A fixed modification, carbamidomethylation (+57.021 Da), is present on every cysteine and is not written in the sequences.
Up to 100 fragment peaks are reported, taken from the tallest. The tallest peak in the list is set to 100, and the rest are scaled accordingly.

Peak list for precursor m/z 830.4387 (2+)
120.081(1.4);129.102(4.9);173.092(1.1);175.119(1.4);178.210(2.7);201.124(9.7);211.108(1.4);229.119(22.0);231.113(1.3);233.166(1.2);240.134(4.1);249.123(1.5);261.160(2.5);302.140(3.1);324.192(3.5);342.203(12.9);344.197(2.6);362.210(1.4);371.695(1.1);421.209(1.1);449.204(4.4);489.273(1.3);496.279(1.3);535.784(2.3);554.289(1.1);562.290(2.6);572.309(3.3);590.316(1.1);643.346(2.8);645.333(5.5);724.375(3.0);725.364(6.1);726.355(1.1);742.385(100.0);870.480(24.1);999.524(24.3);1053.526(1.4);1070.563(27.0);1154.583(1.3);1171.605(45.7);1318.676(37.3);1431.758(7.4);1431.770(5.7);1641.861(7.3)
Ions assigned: {"175.12": "y1 +R", "645.33": "y6", "742.39": "y7 +P", "371.70": "y7(2+)", "870.48": "y8 +K", "999.52": "y9 +E", "1070.56": "y10 +A", "535.78": "y10(2+)", "1171.61": "y11 +T", "1318.68": "y12 +F", "1431.76": "y13 +I", "229.12": "b2 +EV", "342.20": "b3 +I", "489.27": "b4 +F", "590.32": "b5 +T", "724.38": "y7-H2O", "725.36": "y7-NH3", "1053.53": "y10-NH3", "1154.58": "y11-NH3", "211.11": "b2-H2O", "324.19": "b3-H2O", "572.31": "b5-H2O", "643.35": "b6-H2O", "201.12": "a2", "173.09": "int. TA", "231.11": "int. FT-H2O", "233.17": "int. IF-CO", "249.12": "int. FT", "261.16": "int. IF", "344.20": "int. IFT-H2O", "362.21": "int. IFT", "449.20": "int. FTAE", "120.08": "F immonium"}
Shortlist: {"EVIFTAEKPPNSATR": "99%"}
Measured neutral mass: 1658.863 Da
Stretches of unproven order: E1-V2, P10-T14

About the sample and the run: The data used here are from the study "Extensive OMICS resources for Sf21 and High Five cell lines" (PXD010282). Organisms in this study: Spodoptera frugiperda and Trichoplusia ni. Cleavage enzyme: trypsin. The software merged each recognised isotope cluster into one peak at charge 1.